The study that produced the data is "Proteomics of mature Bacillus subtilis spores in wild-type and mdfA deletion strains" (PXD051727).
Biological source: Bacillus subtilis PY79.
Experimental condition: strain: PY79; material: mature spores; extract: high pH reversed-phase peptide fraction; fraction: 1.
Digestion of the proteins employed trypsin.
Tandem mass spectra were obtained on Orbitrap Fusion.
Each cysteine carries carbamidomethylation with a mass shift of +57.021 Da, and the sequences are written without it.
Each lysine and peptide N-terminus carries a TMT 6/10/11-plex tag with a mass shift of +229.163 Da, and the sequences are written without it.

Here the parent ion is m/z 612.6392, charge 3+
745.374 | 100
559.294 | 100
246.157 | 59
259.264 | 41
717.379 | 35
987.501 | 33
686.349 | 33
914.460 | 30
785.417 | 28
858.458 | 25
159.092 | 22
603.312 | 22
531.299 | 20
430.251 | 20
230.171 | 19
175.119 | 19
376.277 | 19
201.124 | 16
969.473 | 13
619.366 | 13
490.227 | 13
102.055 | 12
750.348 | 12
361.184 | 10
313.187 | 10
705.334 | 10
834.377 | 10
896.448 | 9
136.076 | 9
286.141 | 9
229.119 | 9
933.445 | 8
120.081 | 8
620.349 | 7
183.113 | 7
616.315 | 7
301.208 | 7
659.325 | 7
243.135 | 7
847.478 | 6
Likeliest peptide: AEEWIEVM(ox)IEDAR
P(correct): 99%
Other candidates: none
Modified residues: oxidation on M8; Explained intensity: 77%; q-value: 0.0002; Species: Bacillus subtilis; Neutral mass: 1834.896 Da; Order taken from the database: none
Marked peaks:
imm E	102.06
imm W	159.09
y(1)	175.12
int. EV-28	201.12
int. EV	229.12
tag ion	230.17
int. IE	243.14
y(2)	246.16
b(1)	301.21
y(3)	361.18
b(2)	430.25
y(4)	490.23
a(3)	531.30
b(3)	559.29
y(5)	603.31
y(6)-64	686.35
a(4)	717.38
b(4)	745.37
y(6)	750.35
y(7)-64	785.42
b(5)	858.46
y(8)-64	914.46
b(6)	987.50